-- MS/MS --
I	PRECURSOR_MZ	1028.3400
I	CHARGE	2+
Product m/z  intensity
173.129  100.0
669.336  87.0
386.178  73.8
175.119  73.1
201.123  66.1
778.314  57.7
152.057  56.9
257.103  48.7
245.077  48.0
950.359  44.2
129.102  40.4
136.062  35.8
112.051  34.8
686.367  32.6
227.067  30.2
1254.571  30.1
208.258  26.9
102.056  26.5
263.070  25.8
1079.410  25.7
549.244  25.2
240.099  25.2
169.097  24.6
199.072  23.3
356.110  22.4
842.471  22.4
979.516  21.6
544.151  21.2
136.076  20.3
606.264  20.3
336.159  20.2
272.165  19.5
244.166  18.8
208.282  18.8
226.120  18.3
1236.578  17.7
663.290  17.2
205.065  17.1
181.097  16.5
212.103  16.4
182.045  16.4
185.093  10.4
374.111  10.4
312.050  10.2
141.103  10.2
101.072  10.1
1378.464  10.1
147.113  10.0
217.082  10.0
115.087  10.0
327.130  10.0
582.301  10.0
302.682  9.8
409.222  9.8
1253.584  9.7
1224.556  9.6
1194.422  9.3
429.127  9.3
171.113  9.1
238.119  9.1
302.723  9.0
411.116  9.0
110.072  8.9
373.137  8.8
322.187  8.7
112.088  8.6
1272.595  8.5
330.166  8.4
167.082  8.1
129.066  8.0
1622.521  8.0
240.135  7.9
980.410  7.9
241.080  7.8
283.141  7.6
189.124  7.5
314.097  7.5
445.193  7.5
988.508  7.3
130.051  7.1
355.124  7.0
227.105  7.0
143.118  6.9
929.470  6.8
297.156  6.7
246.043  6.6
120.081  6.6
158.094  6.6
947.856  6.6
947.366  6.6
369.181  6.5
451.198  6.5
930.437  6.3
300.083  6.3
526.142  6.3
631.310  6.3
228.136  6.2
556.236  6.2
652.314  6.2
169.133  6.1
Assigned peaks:
189.124 → y2 +GL
336.159 → y3 +M(ox)
386.178 → b4
549.244 → b5 +Y
606.264 → b6 +G
663.290 → b7 +G
778.314 → b8 +D
950.359 → b10 +GD
1079.410 → b11 +E
1194.422 → b12 +D
171.113 → y2-H2O
1378.464 → b14-H3PO4
102.056 → immonium E
112.088 → immonium R-NH3
136.076 → immonium Y
Peptide matches: {"RGGDYGGDGDEDS(ph)DEDM(ox)GL": "99%"}
Chemical formula: C75H111N22O42PS
Theoretical neutral mass: 2054.6685 Da
Error: -1.5 ppm
Share of listed intensity explained: 20%
Bonds covered: 10 of 18
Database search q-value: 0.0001
Measured neutral mass: 2054.665 Da
Order not fixed by the main ion series: R1-D4, G9-D10, S13-D16, G18-L19

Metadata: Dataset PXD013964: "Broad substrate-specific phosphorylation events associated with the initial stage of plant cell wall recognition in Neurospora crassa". Source species: Neurospora crassa. Experimental condition: strain: FGSC 2489; genotype: wild type; medium: Vogel's salts, pre-grown on 2% sucrose; treatment: cellobiose; dose: 0.5%; time: 2 minute; extract: IMAC phosphopeptide enrichment. The proteins were cleaved with trypsin. MS used: Q Exactive.